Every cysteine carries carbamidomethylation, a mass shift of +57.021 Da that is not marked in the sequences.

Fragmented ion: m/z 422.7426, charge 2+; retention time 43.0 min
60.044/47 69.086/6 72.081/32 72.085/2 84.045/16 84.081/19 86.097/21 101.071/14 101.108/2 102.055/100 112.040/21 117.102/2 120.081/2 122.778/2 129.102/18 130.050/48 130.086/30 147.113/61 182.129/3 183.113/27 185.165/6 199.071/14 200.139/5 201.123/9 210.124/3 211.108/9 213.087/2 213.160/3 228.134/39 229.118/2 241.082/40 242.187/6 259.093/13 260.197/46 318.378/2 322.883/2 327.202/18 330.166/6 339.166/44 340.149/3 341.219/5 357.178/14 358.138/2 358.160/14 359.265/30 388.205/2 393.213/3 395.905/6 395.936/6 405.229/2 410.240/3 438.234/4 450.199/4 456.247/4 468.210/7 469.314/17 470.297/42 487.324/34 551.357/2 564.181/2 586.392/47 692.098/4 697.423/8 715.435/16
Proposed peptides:
* [Acetyl]-SEVQVLK - almost certain, 99%
Modifications: acetylation on the N-terminus | Elemental formula: C37H65N9O13 | Precursor error: +0.5 ppm | Share of listed intensity explained: 88% | Bonds covered: 6 of 6 | Precursor neutral mass: 843.471 Da
What each peak is:
102.055,a1
147.113,y1
130.050,b1
586.392,y5
60.044,imm. S
260.197,y2
339.166,internal-EVQ-H2O
470.297,y4-NH3
241.082,b2-H2O
228.134,internal-VQ
487.324,y4
72.081,imm. V
130.086,y1-NH3
359.265,y3
86.097,imm. L/I
84.081,imm. K-NH3
327.202,internal-VQV
129.102,y1-H2O
469.314,y4-H2O
715.435,y6
84.045,imm. E-H2O
101.071,imm. Q
358.160,b3
357.178,internal-EVQ
259.093,b2
211.108,internal-EV-H2O
201.123,internal-EV-CO
697.423,y6-H2O
468.210,b4-H2O
330.166,a3
242.187,y2-H2O
185.165,internal-VL-CO
200.139,internal-VQ-CO
341.219,internal-QVL
456.247,internal-EVQV
340.149,b3-H2O
213.160,internal-VL
229.118,internal-EV
101.108,imm. K

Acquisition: Sample organism: Schistosoma mansoni. The study maps the proteins of the esophagus and gut of adult Schistosoma mansoni to find vaccine candidates targeted by protective immunity. Dissected esophageal fragments and male heads were compared by shotgun proteomics with the posterior third of the male body, used as a reference proteome for relative quantification. Recorded for this sample: material: esophageal fragment; time: adult, 45 days after mouse infection. The digestion used trypsin.